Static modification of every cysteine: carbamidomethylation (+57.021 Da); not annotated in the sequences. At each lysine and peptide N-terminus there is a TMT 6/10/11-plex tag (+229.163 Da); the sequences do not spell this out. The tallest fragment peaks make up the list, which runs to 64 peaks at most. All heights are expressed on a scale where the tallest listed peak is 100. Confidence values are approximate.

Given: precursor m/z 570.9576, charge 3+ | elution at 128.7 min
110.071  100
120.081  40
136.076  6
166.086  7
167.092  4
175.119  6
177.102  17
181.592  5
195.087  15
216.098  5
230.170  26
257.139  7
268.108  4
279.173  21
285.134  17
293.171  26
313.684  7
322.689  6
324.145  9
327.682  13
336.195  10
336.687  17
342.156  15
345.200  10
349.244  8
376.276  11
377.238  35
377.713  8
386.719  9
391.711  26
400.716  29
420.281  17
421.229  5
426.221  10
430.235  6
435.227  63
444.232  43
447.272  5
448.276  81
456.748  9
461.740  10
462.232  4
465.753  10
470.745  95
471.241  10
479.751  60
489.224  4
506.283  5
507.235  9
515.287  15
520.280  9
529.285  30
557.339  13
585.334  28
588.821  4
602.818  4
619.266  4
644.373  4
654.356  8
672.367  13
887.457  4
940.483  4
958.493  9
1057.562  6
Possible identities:
1) FAHSQSAVFHGFF	0.99
Chemical formula: C80[13C]4H112N19[15N]O19
Theoretical neutral mass: 1709.8517 Da
Backbone bonds with an ion: 10 of 12
Peptide ends: one end was not made by the enzyme
Stretches of unproven order: H10-F12
Assigned peaks: 110.071 [H immonium] | 120.081 [F immonium] | 166.086 [y1] | 167.092 [internal HG-CO] | 195.087 [internal HG] | 216.098 [internal SQ] | 230.170 [intact tag] | 257.139 [internal FH-CO] | 285.134 [internal FH] | 293.171 [b3(2+)] | 327.682 [b4-H2O(2+)] | 336.687 [b4(2+)] | 342.156 [internal FHG] | 349.244 [a1] | 377.238 [b1] | 391.711 [b5-H2O(2+)] | 400.716 [b5(2+)] | 420.281 [a2] | 435.227 [b6-H2O(2+)] | 444.232 [b6(2+)] | 448.276 [b2] | 470.745 [b7-H2O(2+)] | 471.241 [b7-NH3(2+)] | 479.751 [b7(2+)] | 489.224 [y4-H2O] | 507.235 [y4] | 520.280 [b8-H2O(2+)] | 529.285 [b8(2+)] | 557.339 [a3] | 585.334 [b3] | 602.818 [b9(2+)] | 644.373 [a4] | 654.356 [b4-H2O] | 672.367 [b4] | 887.457 [b6] | 940.483 [b7-H2O] | 958.493 [b7] | 1057.562 [b8]

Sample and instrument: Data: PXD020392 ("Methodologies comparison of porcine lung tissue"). The sample material stems from Sus scrofa domesticus. Sample conditions: material: lung tissue; tmt mix: control and hydrogen sulfide inhalation lung samples; fraction: fraction 4. Protease used: trypsin. MS2 spectra: HCD, acquired on Orbitrap Fusion Lumos.